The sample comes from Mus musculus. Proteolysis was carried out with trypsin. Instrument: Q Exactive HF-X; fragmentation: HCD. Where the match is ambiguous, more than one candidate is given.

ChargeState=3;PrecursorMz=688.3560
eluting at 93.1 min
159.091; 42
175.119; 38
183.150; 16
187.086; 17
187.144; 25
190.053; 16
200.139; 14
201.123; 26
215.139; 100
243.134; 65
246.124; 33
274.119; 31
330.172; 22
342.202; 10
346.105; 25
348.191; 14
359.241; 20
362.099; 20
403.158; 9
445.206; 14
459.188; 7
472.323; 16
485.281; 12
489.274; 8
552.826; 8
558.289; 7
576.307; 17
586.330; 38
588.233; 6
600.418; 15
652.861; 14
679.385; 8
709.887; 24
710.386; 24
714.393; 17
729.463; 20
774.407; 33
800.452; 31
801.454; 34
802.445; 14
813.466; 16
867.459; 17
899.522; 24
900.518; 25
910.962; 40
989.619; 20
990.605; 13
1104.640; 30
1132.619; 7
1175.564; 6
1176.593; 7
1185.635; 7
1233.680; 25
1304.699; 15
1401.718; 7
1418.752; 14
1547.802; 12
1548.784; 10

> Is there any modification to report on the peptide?
Modifications to report: none.

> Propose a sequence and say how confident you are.
#1 IESWENAEDFLEKLALR | 0.99

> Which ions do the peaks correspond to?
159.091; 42 imm(W)
175.119; 38 y1
183.150; 16 unassigned
187.086; 17 unassigned
187.144; 25 unassigned
190.053; 16 unassigned
200.139; 14 unassigned
201.123; 26 unassigned
215.139; 100 a2
243.134; 65 b2
246.124; 33 internal SW-28
274.119; 31 internal SW
330.172; 22 unassigned
342.202; 10 unassigned
346.105; 25 unassigned
348.191; 14 unassigned
359.241; 20 y3
362.099; 20 unassigned
403.158; 9 internal ESW
445.206; 14 unassigned
459.188; 7 unassigned
472.323; 16 y4
485.281; 12 unassigned
489.274; 8 unassigned
552.826; 8 y9^2
558.289; 7 unassigned
576.307; 17 unassigned
586.330; 38 unassigned
588.233; 6 unassigned
600.418; 15 y5
652.861; 14 y11^2
679.385; 8 unassigned
709.887; 24 y12^2
710.386; 24 y12^2+i
714.393; 17 unassigned
729.463; 20 y6
774.407; 33 y13^2
800.452; 31 unassigned
801.454; 34 unassigned
802.445; 14 unassigned
813.466; 16 unassigned
867.459; 17 unassigned
899.522; 24 unassigned
900.518; 25 unassigned
910.962; 40 y15^2
989.619; 20 y8
990.605; 13 unassigned
1104.640; 30 y9
1132.619; 7 unassigned
1175.564; 6 unassigned
1176.593; 7 unassigned
1185.635; 7 unassigned
1233.680; 25 y10
1304.699; 15 unassigned
1401.718; 7 y12-17
1418.752; 14 y12
1547.802; 12 y13
1548.784; 10 unassigned

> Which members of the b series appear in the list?
b2.

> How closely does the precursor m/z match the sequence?
Against the calculated m/z of 688.3530, the error is +4.4 ppm.

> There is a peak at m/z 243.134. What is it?
Ion: b2. m/z: 243.134. Corresponds to the first 2 residues (IE), charge 1+.